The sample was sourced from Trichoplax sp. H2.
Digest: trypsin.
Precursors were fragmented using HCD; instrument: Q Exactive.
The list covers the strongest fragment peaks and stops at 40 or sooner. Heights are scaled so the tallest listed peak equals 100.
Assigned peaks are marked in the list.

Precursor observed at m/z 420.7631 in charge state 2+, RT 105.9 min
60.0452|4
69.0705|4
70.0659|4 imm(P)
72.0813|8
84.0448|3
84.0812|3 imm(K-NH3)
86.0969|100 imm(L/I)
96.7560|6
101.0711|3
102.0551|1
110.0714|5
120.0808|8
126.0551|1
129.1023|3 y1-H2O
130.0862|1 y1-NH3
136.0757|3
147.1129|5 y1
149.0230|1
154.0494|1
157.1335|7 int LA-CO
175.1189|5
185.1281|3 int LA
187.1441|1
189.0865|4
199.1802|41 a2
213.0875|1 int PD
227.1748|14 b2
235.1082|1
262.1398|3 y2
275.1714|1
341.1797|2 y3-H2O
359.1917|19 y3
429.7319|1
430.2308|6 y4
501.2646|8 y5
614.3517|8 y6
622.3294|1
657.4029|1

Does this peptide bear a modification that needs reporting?
None.

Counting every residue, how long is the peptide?
The peptide has 8 residues.

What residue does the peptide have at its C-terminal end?
Lysine, i.e. K.

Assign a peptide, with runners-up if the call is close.
IILAAPDK
Probability correct: 0.99
Competing matches: -

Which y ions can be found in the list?
y1, y2, y3, y4, y5 and y6.

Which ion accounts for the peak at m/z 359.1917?
The signal at m/z 359.1917 is annotated y3: the last 3 residues (PDK), charge 1+.

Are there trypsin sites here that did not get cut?
Zero missed sites.